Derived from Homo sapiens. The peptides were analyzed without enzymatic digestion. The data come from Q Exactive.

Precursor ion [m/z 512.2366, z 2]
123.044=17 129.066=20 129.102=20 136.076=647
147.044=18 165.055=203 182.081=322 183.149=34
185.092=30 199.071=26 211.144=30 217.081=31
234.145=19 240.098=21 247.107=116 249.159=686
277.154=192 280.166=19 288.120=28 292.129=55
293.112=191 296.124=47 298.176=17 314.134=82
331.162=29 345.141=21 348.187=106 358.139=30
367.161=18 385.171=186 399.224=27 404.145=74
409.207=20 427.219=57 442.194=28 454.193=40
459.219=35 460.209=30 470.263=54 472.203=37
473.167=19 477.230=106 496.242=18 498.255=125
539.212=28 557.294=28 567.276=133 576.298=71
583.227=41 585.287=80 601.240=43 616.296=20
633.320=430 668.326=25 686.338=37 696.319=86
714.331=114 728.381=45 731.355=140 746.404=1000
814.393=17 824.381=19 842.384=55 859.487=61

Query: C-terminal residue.
That is tyrosine (Y).

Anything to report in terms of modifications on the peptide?
No, none to report.

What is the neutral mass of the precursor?
1022.459 Da, i.e. (m/z − 1.00728) × 2.

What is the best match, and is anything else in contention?
LPSEASEQY
Match confidence: 99%

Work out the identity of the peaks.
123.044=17 [?] 129.066=20 [?] 129.102=20 [?] 136.076=647 [imm. Y]
147.044=18 [?] 165.055=203 [?] 182.081=322 [y1] 183.149=34 [a2]
185.092=30 [?] 199.071=26 [?] 211.144=30 [b2] 217.081=31 [?]
234.145=19 [?] 240.098=21 [?] 247.107=116 [?] 249.159=686 [?]
277.154=192 [?] 280.166=19 [b3-H2O] 288.120=28 [internal-SEA] 292.129=55 [y2-H2O]
293.112=191 [y2-NH3] 296.124=47 [internal-PSE-H2O] 298.176=17 [b3] 314.134=82 [internal-PSE]
331.162=29 [?] 345.141=21 [internal-SEQ] 348.187=106 [?] 358.139=30 [?]
367.161=18 [?] 385.171=186 [internal-PSEA] 399.224=27 [a4] 404.145=74 [?]
409.207=20 [b4-H2O] 427.219=57 [b4] 442.194=28 [?] 454.193=40 [?]
459.219=35 [?] 460.209=30 [?] 470.263=54 [a5] 472.203=37 [internal-PSEAS]
473.167=19 [?] 477.230=106 [?] 496.242=18 [?] 498.255=125 [b5]
539.212=28 [?] 557.294=28 [a6] 567.276=133 [b6-H2O] 576.298=71 [?]
583.227=41 [?] 585.287=80 [b6] 601.240=43 [?] 616.296=20 [?]
633.320=430 [?] 668.326=25 [?] 686.338=37 [a7] 696.319=86 [b7-H2O]
714.331=114 [b7] 728.381=45 [?] 731.355=140 [?] 746.404=1000 [?]
814.393=17 [a8] 824.381=19 [b8-H2O] 842.384=55 [b8] 859.487=61 [?]

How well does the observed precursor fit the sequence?
The mass error is +2.9 ppm, as the calculated m/z is 512.2351.